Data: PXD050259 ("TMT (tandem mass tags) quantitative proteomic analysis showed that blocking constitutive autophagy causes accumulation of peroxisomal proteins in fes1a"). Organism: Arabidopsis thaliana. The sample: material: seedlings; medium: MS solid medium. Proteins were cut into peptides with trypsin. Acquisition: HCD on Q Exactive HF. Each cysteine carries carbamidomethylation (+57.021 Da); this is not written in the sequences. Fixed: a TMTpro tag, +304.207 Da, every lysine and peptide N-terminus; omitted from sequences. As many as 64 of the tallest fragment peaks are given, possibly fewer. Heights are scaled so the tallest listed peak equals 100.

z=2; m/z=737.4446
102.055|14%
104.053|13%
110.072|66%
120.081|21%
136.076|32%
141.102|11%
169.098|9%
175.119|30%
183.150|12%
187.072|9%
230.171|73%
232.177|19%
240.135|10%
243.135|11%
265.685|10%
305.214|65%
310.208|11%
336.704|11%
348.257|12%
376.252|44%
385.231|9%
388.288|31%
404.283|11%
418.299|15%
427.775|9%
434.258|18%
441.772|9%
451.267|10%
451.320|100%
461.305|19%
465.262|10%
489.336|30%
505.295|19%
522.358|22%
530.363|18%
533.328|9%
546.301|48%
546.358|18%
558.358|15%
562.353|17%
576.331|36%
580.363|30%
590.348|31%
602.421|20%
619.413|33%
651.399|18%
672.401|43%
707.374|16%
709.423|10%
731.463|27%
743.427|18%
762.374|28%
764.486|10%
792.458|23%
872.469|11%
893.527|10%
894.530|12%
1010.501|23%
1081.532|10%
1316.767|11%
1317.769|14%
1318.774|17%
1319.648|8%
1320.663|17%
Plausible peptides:
  ALLEYEK | 0.50
  ALIEYEK | 0.50
The sequence fits with Ile and with Leu.
Measured neutral mass: 1472.875 Da
Fragment assignments (best match): 102.06 [imm(E)], 136.08 [imm(Y)], 305.21 [intact tag], 348.26 [a1+], 376.25 [b1+], 451.32 [y1+], 489.34 [b2+], 562.35 [y2-H2O+], 580.36 [y2+], 602.42 [b3+], 731.46 [b4+], 743.43 [y3+], 872.47 [y4+], 894.53 [b5+]